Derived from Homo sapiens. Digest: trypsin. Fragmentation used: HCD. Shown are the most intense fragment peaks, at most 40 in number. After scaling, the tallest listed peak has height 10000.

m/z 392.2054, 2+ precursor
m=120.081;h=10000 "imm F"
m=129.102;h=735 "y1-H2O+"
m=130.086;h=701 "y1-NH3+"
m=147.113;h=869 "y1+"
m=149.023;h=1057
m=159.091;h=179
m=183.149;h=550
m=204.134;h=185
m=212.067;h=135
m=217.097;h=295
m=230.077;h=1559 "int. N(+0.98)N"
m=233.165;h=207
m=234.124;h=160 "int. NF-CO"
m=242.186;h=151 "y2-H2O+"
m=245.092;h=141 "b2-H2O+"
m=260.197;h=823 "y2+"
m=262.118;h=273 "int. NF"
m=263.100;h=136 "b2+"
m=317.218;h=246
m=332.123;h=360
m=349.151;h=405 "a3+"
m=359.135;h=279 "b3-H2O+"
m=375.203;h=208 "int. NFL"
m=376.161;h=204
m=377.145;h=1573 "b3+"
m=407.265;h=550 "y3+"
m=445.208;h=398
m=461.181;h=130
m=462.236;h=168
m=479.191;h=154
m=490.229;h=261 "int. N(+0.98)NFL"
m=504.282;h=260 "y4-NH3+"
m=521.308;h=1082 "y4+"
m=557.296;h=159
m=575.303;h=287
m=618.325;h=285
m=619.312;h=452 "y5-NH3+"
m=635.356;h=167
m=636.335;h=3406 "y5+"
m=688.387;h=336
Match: FN(+0.98)NFLK
Est. probability: 45%
Close rivals: FN(+0.98)NFIK (45%); FNN(+0.98)FLK (10%)
Observed mass: 782.396 Da